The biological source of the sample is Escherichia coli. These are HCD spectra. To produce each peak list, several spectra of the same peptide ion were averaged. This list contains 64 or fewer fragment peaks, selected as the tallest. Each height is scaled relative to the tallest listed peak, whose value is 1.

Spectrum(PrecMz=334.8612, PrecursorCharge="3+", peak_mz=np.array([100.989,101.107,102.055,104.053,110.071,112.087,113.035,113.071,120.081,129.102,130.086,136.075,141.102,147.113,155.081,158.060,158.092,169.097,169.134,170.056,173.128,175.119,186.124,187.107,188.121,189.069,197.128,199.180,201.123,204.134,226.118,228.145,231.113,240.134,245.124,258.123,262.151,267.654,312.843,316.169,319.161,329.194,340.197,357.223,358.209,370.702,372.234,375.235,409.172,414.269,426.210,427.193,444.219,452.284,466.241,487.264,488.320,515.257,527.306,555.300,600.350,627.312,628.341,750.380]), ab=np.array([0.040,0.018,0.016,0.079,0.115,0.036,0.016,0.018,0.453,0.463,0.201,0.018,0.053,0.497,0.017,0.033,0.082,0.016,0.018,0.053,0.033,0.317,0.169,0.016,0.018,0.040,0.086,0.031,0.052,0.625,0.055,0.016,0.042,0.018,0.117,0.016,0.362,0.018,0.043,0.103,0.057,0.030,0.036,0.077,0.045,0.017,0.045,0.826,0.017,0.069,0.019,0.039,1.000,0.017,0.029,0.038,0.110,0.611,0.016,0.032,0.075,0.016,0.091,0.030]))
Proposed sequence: RATDAILSR
Assignment confidence: 99%
Molecular formula: C41H75N15O14
Theoretical neutral mass: 1001.5618 Da
Protein's organism: Escherichia coli
Matched peaks: {"immonium R-NH3": 112.087, "y1-NH3": 158.092, "internal-LS-CO": 173.128, "y1": 175.119, "y3^2": 188.121, "internal-LS": 201.123, "b2": 228.145, "y2-NH3": 245.124, "y2": 262.151, "b3": 329.194, "y3-H2O": 357.223, "y3-NH3": 358.209, "y3": 375.235, "b4-H2O": 426.210, "b4-NH3": 427.193, "b4": 444.219, "a5": 487.264, "y4": 488.320, "b5": 515.257, "a6": 600.350, "b6": 628.341}